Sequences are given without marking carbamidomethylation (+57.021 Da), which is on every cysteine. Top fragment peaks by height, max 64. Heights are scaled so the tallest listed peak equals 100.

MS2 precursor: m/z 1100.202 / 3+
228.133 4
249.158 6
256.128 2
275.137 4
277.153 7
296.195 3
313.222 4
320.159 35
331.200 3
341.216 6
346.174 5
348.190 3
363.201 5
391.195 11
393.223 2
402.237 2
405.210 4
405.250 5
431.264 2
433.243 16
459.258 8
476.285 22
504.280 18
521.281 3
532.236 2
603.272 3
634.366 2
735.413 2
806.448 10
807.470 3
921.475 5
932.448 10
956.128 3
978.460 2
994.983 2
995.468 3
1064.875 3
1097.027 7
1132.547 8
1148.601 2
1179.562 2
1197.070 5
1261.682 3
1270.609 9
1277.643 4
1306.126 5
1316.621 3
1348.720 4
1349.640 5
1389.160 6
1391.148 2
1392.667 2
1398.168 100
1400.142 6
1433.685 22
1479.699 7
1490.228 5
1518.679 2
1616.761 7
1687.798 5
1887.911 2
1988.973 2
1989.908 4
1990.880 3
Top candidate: GVYLAPSAFEAGFTSLAHSDENIDATIQAFR
Estimated confidence: confident
PTMs: none; Explained intensity: 76%; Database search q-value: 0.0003; Precursor neutral mass: 3297.584 Da
Assignments: 228.133 (internal NI), 249.158 (internal YL-CO), 256.128 (internal APS), 277.153 (internal YL), 320.159 (b3+), 348.190 (internal YLA), 393.223 (y3+), 405.250 (a4+), 433.243 (b4+), 476.285 (a5+), 504.280 (b5+), 521.281 (y4+), 532.236 (internal PSAFE), 603.272 (internal PSAFEA), 634.366 (y5+), 735.413 (y6+), 806.448 (y7+), 921.475 (y8+), 994.983 (y18++), 1097.027 (y20++), 1132.547 (y21++), 1148.601 (y10+), 1197.070 (y22++), 1270.609 (y23++), 1277.643 (y11+), 1306.126 (y24++), 1349.640 (y25++), 1389.160 (y26-H2O++), 1392.667 (y12+), 1398.168 (y26++), 1433.685 (y27++), 1479.699 (y13+), 1490.228 (y28++), 1616.761 (y14+), 1687.798 (y15+), 1887.911 (y17+), 1988.973 (y18+)

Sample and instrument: Proteins were cut into peptides with trypsin. Instrument: Q Exactive (fragmentation by HCD).